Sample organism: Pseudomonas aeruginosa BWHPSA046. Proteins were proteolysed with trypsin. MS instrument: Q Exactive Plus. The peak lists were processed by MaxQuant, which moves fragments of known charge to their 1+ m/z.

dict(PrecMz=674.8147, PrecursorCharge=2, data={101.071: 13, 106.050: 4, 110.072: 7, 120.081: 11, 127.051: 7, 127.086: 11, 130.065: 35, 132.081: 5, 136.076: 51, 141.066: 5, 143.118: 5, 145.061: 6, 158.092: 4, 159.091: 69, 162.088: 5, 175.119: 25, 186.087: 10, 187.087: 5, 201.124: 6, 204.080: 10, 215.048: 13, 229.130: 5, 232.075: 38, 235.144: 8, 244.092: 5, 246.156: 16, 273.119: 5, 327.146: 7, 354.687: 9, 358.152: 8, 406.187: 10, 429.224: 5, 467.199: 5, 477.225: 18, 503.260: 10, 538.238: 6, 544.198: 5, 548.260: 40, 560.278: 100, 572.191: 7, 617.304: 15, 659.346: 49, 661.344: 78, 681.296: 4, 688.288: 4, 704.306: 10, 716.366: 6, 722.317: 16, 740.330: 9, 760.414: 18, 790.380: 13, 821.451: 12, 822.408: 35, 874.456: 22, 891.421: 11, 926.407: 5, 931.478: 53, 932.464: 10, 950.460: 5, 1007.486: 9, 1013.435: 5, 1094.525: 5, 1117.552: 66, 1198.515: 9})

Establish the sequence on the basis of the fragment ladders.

For the precursor at m/z 674.8147 in charge state 2+, the neutral mass is 1347.615 Da.

We read the y series from the C-terminus, starting from water plus a proton (19.018):
y1 175.119: +156.101 = R
y2 246.156: +71.037 = A
y3 406.187: +160.031 = C(+57.02)
y4 477.225: +71.038 = A
y5 548.260: +71.035 = A
y6 661.344: +113.084 = L/I
y7 760.414: +99.070 = V
y8 874.456: +114.042 = N
y9 931.478: +57.022 = G
y10 1117.552: +186.074 = W
Remaining mass between the last y ion and MH+: 231.07 = a gap that fits A + C(+57.02) (order open)

b-ion series, N-terminus onward, starting at 1.007 (a proton):
b2 232.075: +231.068 = a gap that fits A + C(+57.02) (order open)
b ion 688.288: +456.213 = a stretch of undetermined residues

That gives <231.068>WGNVLAAC(cam)AR; these steps do not settle the rest. Mass does not tell L from I, so L stands for either.

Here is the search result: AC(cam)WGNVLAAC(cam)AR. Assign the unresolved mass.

231.068 Da is AC(cam), whose residues add up to 231.068.
Peptide mass: 1347.618 Da (calculated).

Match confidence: very high
Peaks accounted for: 158.092: y1-NH3; 159.091: imm W; 175.119: y1; 204.080: a2; 229.130: y2-NH3; 232.075: b2; 246.156: y2; 358.152: int(WGN); 406.187: y3; 477.225: y4; 548.260: y5; 572.191: b5-NH3; 661.344: y6; 688.288: b6; 760.414: y7; 874.456: y8; 931.478: y9; 1117.552: y10